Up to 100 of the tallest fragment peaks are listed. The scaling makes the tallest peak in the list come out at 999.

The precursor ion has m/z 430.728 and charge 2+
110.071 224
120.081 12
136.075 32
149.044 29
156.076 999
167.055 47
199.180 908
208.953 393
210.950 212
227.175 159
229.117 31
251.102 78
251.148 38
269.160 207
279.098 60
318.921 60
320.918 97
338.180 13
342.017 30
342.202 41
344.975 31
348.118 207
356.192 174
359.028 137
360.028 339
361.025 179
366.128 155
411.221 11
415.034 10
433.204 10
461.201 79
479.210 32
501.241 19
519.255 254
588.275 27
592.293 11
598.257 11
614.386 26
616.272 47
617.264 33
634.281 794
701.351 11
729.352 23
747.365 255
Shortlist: {"LLDYSLH": "99%"}
PTMs: none
Molecular formula: C40H61N9O12
Theoretical neutral mass: 859.4440 Da
Share of listed intensity explained: 73%
Protein: Protein canopy homolog 3 (CNPY3, Q9BT09)
Position in protein: 107-113
Organism: Homo sapiens
Stretches of unproven order: none
Identified fragments:
- 156.076: y1
- 269.160: y2
- 356.192: y3
- 519.255: y4
- 634.281: y5
- 747.365: y6
- 227.175: b2
- 342.202: b3
- 592.293: b5
- 251.148: y2-H2O
- 338.180: y3-H2O
- 501.241: y4-H2O
- 616.272: y5-H2O
- 729.352: y6-H2O
- 199.180: a2
- 229.117: int(LD)
- 251.102: int(YS)
- 279.098: int(DY)
- 348.118: int(DYS-H2O)
- 366.128: int(DYS)
- 479.210: int(LDYS)
- 110.071: H immonium
- 136.075: Y immonium

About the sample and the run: The material is from Homo sapiens. Fragmentation mode: HCD.